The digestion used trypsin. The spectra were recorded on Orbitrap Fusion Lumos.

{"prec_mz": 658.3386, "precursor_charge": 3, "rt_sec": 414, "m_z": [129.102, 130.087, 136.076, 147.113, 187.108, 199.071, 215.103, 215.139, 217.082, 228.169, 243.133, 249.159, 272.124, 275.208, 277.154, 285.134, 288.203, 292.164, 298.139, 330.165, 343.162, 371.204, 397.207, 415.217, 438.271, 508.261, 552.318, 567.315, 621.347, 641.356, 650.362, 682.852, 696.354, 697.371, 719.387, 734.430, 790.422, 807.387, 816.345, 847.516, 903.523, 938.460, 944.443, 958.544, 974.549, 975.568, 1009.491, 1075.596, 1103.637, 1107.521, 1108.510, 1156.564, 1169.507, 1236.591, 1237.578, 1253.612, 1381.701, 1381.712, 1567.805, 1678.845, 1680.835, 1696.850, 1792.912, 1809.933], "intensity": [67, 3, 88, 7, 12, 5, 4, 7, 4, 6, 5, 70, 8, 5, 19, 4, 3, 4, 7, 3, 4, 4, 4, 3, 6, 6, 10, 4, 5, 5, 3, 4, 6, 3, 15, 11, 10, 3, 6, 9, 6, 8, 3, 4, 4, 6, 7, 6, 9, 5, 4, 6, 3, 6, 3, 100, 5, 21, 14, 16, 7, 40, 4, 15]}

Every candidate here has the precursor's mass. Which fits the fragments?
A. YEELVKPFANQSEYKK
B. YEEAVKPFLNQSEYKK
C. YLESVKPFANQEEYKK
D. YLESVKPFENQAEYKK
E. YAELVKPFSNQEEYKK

Option C: YLESVKPFANQEEYKK.

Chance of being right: 0.99
Ions assigned: y1-H2O 129.102 | y1-NH3 130.087 | imm(Y) 136.076 | y1 147.113 | internal-SV 187.108 | internal-ES-H2O 199.071 | internal-LE-CO 215.139 | internal-ES 217.082 | internal-VK 228.169 | internal-LE 243.133 | a2 249.159 | y2 275.208 | b2 277.154 | internal-YK 292.164 | internal-LES 330.165 | y3 438.271 | y4 567.315 | y11-NH3^2 682.852 | y5 696.354 | y6-NH3 807.387 | y7 938.460 | y8 1009.491 | y9 1156.564 | y10-NH3 1236.591 | y10 1253.612 | y11 1381.712 | y13 1567.805 | y14-H2O 1678.845 | y14 1696.850 | y15-NH3 1792.912 | y15 1809.933